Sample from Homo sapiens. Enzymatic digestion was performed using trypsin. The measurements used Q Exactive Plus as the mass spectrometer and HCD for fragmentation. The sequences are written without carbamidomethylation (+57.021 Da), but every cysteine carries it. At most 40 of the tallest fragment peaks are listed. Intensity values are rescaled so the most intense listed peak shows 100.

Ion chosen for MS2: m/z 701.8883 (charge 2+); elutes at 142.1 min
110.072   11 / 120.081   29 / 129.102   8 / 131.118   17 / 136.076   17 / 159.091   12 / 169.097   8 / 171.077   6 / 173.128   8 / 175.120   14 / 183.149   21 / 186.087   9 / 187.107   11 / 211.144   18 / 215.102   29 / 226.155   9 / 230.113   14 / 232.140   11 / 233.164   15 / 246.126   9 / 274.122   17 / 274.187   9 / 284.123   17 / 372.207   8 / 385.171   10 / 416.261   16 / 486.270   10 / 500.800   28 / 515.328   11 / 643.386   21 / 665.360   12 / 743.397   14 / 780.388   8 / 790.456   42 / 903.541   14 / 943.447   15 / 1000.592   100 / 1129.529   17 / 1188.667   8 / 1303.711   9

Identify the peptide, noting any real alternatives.
VDSTPLFQVALGR, probability 99%

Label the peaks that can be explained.
120.08 imm. F; 175.12 y1; 183.15 int PL-28; 187.11 a2; 211.14 int PL; 215.10 b2; 232.14 y2; 284.12 b3-18; 385.17 b4-18; 416.26 y4; 486.27 int PLFQ; 500.80 y9(2+); 515.33 y5; 643.39 y6; 790.46 y7; 903.54 y8; 1000.59 y9; 1188.67 y11

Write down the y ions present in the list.
y1, y2, y4, y5, y6, y7, y8, y9 and y11.

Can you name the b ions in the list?
b2.

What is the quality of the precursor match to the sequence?
Compared with the calculated m/z (701.8881), the error amounts to +0.3 ppm.

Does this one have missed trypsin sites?
None were missed.